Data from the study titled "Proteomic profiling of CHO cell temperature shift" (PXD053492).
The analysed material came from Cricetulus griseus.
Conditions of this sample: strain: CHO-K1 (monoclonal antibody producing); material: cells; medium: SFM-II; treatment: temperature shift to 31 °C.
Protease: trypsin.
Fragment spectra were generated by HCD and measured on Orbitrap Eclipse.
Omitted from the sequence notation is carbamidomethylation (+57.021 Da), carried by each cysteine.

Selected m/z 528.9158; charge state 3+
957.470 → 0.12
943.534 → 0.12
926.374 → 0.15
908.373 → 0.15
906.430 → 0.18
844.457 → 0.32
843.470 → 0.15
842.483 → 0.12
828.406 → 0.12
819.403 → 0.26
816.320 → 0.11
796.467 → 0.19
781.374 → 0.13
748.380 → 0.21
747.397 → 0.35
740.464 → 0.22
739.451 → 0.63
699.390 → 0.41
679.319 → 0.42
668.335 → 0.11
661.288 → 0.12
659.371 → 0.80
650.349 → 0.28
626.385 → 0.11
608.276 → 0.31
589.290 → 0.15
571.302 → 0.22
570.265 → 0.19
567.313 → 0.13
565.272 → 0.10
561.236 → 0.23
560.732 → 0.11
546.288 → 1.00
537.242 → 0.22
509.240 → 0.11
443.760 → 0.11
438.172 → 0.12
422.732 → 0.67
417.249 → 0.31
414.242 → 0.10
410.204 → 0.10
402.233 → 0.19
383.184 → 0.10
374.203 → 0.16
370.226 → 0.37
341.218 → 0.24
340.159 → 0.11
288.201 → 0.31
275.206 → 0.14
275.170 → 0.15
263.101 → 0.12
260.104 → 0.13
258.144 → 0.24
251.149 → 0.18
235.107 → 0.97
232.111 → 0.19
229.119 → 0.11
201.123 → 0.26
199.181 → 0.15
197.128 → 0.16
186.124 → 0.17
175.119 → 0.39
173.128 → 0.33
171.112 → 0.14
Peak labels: [(175.12, "y1"), (288.20, "y2"), (417.25, "y3"), (546.29, "y4"), (659.37, "y5"), (819.40, "y6"), (410.20, "y6 2+"), (906.43, "y7"), (438.17, "b4"), (537.24, "b5"), (608.28, "b6"), (679.32, "b7"), (340.16, "b7 2+"), (926.37, "b9"), (908.37, "b9-H2O")]
Candidate peptides:
- DQHGVAASCLEELR - 99%
Mods: only the fixed ones | Chemical formula: C64H105N21O24S | Matched intensity: 32% | Bonds covered: 10 of 13 | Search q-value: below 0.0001 | Organism: Cricetulus griseus | Measured neutral mass: 1583.726 Da | Stretches of unproven order: D1-G4